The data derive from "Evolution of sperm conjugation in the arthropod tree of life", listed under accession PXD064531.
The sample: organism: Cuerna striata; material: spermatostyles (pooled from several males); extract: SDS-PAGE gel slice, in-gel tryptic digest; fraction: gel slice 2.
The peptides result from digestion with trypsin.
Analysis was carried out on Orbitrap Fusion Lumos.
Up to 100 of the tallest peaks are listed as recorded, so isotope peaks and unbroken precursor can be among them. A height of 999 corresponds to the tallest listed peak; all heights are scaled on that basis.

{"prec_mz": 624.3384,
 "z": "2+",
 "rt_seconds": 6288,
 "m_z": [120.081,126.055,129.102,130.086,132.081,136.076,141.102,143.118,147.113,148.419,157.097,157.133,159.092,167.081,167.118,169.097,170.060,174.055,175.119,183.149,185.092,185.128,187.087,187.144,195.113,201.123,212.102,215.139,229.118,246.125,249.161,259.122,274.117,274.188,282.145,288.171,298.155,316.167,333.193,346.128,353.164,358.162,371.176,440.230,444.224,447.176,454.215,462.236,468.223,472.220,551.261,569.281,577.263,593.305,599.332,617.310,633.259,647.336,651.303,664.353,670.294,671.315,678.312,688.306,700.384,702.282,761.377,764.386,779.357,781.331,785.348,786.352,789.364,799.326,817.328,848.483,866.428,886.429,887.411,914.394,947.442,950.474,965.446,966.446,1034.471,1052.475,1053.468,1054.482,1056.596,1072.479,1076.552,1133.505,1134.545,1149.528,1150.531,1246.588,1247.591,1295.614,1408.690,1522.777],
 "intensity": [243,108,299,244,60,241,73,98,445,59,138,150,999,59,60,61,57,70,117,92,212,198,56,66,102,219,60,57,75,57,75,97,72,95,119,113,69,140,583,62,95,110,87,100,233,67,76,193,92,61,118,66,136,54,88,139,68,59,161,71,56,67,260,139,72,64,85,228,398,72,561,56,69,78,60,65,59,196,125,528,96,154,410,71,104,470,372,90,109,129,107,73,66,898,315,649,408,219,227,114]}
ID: LALWIEDLM(ox)K, probability 0.99
Modified residues: oxidation on M9; Formula: C58H94N12O16S; Mass error: -0.7 ppm; Explained intensity: 18%; From protein: Uncharacterized protein (g.23426, A0A1B6EKV8); Location: 115-124
Ions assigned: 129.102 y1-H2O, 130.086 y1-NH3, 147.113 y1, 157.133 a2, 159.092 W immonium, 167.118 b2-H2O, 185.128 b2, 651.303 y5, 700.384 y6-CH4SO, 764.386 y6, 950.474 y7